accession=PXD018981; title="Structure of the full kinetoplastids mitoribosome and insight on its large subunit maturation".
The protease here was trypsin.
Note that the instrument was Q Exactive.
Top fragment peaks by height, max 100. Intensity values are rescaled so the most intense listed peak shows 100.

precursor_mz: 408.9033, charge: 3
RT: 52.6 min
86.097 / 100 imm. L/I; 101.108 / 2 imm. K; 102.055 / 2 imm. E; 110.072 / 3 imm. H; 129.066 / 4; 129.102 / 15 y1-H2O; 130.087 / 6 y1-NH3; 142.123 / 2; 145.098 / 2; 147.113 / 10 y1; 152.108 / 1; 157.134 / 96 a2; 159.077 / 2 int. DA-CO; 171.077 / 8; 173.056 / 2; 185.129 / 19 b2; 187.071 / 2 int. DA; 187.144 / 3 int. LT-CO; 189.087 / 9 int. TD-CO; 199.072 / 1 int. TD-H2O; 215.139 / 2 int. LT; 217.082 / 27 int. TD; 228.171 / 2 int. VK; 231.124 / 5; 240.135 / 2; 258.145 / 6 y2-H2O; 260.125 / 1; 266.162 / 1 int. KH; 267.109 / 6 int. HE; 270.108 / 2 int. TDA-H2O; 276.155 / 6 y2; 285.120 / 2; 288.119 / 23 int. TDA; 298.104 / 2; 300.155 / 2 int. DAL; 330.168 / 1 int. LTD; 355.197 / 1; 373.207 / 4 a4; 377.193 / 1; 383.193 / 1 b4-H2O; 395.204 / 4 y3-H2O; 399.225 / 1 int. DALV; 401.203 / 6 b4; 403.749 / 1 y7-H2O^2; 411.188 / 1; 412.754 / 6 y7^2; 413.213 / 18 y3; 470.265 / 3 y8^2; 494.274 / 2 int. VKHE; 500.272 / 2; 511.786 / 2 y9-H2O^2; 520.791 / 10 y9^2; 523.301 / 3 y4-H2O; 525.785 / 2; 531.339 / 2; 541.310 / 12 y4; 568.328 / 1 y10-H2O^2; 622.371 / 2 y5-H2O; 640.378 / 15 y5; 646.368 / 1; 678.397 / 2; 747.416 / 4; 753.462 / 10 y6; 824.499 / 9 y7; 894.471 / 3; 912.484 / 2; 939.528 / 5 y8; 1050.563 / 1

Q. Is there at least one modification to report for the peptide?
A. None.

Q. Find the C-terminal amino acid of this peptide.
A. Residue: lysine (K).

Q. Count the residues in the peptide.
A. 11 amino acid residues.

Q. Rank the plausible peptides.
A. ALTDALVKHEK
Confidence: firm, 99%
Close rivals: none

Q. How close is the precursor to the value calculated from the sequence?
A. The calculated value is m/z 408.9031, and the resulting error is +0.6 ppm.

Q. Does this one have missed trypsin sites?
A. Yes, 1: after K8.

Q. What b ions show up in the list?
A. b2 and b4.